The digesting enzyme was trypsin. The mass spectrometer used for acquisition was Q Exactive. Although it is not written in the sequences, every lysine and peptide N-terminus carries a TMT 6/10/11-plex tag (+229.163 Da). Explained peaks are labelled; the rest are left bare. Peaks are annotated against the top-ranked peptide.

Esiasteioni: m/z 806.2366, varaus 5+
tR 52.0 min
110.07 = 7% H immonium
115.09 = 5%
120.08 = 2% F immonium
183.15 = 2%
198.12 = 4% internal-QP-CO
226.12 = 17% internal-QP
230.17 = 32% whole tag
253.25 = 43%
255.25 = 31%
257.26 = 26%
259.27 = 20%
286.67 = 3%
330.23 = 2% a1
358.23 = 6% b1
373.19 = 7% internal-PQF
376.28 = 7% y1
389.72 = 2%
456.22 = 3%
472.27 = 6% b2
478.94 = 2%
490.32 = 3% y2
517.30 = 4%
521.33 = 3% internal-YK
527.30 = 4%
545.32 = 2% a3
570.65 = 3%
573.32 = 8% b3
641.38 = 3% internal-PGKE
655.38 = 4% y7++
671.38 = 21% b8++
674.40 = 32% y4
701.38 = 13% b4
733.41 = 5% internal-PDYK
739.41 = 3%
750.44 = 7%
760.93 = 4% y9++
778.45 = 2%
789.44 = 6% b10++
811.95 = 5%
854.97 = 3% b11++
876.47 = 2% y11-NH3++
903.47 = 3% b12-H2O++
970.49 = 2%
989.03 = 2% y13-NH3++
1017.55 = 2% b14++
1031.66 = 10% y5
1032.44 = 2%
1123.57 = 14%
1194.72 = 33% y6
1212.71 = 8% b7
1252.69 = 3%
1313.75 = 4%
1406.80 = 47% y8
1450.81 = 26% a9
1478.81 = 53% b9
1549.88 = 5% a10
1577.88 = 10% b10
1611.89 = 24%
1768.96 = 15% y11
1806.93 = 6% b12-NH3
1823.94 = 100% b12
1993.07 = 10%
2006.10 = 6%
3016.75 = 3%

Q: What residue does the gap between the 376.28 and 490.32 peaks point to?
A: Observed difference: 114.04. Matching residue: asparagine (N). Residue mass: 114.04.

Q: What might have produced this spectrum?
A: QNTQPGKEHVMDPLPQFTNPDYKPSNK [near certain, 99%]

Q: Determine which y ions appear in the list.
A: y1, y2, y4, y5, y6, y7, y8, y9 and y11.

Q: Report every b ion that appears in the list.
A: b1, b2, b3, b4, b7, b8, b9, b10, b11, b12 and b14.

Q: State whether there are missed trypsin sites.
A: The sequence shows 1: after K7.

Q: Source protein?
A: Glucose and ribitol dehydrogenase (KIW84_064039, A0A9D5A5M3, Pisum sativum), residues 117 to 143.